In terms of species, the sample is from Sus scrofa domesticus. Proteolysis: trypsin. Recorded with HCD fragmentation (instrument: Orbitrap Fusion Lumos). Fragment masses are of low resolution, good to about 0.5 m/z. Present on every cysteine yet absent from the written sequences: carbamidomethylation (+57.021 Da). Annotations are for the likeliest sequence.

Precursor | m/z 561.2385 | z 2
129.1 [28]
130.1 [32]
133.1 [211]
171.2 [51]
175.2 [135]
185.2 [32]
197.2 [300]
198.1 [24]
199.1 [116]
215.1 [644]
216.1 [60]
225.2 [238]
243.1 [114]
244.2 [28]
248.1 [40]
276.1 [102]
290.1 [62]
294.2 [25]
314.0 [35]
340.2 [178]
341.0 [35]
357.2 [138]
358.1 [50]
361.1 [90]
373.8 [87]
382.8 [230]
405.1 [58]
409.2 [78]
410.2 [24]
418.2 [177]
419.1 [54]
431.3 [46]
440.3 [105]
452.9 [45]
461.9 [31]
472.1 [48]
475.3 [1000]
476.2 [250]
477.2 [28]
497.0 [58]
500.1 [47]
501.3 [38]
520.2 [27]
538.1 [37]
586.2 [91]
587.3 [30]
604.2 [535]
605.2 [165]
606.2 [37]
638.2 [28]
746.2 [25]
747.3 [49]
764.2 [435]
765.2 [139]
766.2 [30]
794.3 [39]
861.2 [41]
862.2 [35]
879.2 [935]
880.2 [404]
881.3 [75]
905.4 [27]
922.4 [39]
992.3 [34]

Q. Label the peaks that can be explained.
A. 175.2 y1 +R, 361.1 y2 +W, 418.2 y3 +G, 475.3 y4 +G, 604.2 y5 +E, 764.2 y6 +C, 382.8 y6^2, 879.2 y7 +D, 440.3 y7^2, 992.3 y8 +L, 243.1 b2 +EL, 586.2 y5-H2O, 746.2 y6-H2O, 747.3 y6-NH3, 373.8 y6-H2O^2, 861.2 y7-H2O, 225.2 b2-H2O, 340.2 b3-H2O, 500.1 b4-H2O, 215.1 a2, 419.1 y3 isotope, 476.2 y4 isotope, 605.2 y5 isotope, 765.2 y6 isotope, 880.2 y7 isotope

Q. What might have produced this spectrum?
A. ELDCEGGWR (99%)